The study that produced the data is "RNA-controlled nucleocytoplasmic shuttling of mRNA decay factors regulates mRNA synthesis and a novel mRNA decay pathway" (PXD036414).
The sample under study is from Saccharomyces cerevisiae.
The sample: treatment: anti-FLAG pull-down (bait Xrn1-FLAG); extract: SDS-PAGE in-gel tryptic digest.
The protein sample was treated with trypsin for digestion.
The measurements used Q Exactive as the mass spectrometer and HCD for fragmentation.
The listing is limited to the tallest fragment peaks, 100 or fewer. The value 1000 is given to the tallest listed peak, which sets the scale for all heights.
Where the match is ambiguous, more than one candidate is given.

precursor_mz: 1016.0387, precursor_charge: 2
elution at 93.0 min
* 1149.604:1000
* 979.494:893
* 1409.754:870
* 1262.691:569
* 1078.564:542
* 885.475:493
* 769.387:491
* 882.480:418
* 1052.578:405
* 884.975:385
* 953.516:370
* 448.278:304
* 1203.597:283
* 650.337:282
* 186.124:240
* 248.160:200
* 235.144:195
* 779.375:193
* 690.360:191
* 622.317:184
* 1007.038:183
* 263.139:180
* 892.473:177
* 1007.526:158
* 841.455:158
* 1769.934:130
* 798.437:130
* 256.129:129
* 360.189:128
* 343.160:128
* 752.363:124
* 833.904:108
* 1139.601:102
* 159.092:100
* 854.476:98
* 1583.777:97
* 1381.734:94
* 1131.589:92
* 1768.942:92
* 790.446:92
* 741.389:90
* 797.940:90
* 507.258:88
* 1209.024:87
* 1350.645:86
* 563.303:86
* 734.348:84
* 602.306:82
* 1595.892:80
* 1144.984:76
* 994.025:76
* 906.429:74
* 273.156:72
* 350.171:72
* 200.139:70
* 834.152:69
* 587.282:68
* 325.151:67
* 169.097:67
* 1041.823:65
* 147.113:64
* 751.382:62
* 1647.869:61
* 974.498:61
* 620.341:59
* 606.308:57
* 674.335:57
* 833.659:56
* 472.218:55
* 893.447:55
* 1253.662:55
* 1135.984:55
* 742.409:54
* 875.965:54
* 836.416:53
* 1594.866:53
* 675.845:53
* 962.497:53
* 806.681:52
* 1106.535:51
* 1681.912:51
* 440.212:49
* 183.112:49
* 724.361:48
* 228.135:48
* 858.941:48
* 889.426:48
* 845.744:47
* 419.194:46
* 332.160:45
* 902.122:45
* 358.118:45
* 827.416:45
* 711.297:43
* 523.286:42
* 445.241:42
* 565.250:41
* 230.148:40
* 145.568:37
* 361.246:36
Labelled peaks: 147.113 y1 | 248.160 y2 | 361.246 y3 | 448.278 y4 | 563.303 y5 | 650.337 y6 | 779.375 y7 | 892.473 y8 | 979.494 y9 | 1078.564 y10 | 1149.604 y11 | 1262.691 y12 | 1409.754 y13 | 1594.866 y14 | 797.940 y14++ | 1681.912 y15 | 841.455 y15++ | 1768.942 y16 | 884.975 y16++ | 263.139 b2 | 350.171 b3 | 622.317 b5 | 769.387 b6 | 882.480 b7 | 953.516 b8 | 1052.578 b9 | 1139.601 b10 | 1381.734 b12 | 1583.777 b14 | 230.148 y2-H2O | 1131.589 y11-H2O | 875.965 y16-H2O++ | 332.160 b3-H2O | 419.194 b4-H2O | 751.382 b6-H2O | 752.363 b6-NH3 | 827.416 b15-NH3++ | 235.144 a2 | 741.389 a6 | 854.476 a7 | 1007.038 precursor-H2O++ | 1007.526 precursor-NH3++ | 273.156 internal SK[+57.0215] | 360.189 internal SSK[+57.0215] | 507.258 internal SSK[+57.0215]F | 798.437 y14++ M+1 | 885.475 y16++ M+1 | 1769.934 y16 M+1
Candidates, best first:
- YVSSK[+57.0215]FIAVSLESDSLTK	probable, 90%
Formula: C91H147N21O31 | Calculated mass: 2030.0572 Da | Error: +2.8 ppm | Matched intensity: 74% | Protein match: 5'-3' exoribonuclease 1 (XRN1, P22147) | Residues: 1100-1117 | Protein's organism: Saccharomyces cerevisiae | Observed mass: 2030.063 Da | Residues the ladder does not order: Y1-V2